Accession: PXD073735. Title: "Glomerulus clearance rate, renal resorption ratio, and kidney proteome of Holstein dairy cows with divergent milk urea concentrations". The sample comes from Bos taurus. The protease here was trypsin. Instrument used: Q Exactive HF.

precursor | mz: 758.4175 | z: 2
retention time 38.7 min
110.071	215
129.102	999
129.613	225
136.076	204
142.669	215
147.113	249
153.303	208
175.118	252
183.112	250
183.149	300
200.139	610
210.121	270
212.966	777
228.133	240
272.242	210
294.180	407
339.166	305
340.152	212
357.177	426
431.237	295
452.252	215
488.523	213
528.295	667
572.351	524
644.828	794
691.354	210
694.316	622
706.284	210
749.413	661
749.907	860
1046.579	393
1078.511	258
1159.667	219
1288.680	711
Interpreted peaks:
| m/z | ion |
|---|---|
| 147.113 | y1 +K |
| 294.180 | y2 +F |
| 431.237 | y3 +H |
| 528.295 | y4 +P |
| 691.354 | y5 +Y |
| 1046.579 | y8 +LNK |
| 1159.667 | y9 +I |
| 1288.680 | y10 +E |
| 228.133 | b2 +QV |
| 357.177 | b3 +E |
| 129.102 | y1-18 |
| 210.121 | b2-18 |
| 339.166 | b3-18 |
| 340.152 | b3-17 |
| 452.252 | b4-18 |
| 200.139 | a2 |
| 749.413 | p-18(2+) |
| 749.907 | p-17(2+) |
| 110.071 | immonium H |
| 136.076 | immonium Y |
Proposed peptide: QVEILNKYPHFK
Estimated probability: 0.99
Modified residues: none
Mass error: -2.7 ppm
Matched intensity: 62%
Bond coverage: 8 of 11
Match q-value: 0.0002
Protein: Epoxide hydrolase 1 (EPHX1, A0A3Q1M9R4)
Residues: 165-176